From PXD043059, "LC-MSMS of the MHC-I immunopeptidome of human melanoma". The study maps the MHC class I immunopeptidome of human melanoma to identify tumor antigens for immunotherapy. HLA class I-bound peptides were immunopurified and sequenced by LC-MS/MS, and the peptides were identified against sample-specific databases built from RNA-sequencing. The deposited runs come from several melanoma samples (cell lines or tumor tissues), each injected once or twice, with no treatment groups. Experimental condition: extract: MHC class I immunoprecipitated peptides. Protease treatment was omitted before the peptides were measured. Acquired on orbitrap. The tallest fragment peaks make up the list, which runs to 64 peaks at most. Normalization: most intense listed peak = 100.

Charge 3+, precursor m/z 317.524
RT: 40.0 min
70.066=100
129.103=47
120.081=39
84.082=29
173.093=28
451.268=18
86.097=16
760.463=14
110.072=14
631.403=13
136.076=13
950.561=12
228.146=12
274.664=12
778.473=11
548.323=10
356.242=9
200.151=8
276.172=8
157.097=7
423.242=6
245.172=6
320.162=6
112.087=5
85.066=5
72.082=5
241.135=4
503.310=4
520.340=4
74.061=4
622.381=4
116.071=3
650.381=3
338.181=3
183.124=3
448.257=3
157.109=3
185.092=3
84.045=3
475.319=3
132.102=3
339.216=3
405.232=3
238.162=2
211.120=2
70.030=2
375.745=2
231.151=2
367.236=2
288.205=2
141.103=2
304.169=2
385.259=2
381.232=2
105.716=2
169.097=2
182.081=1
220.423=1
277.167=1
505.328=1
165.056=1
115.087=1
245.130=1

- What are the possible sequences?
  - RAKFKFPG - 0.99

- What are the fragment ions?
  - 70.066: Imm-P
- 84.082: Imm-K-NH3
- 112.087: Imm-R-NH3
- 120.081: Imm-F
- 173.093: y2
- 200.151: a2
- 211.120: b2-NH3
- 228.146: b2
- 245.130: int FP
- 276.172: int KF
- 320.162: y3
- 339.216: b3-NH3
- 356.242: b3
- 423.242: int FKF
- 448.257: y4
- 475.319: a4
- 503.310: b4
- 631.403: b5
- 760.463: b6-H2O
- 778.473: b6
- 950.561: parent

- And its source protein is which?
  Ribosomal protein uL16-like (RPL10L, Q96L21), residues 154 to 161 (other genes whose proteins hold it: 1).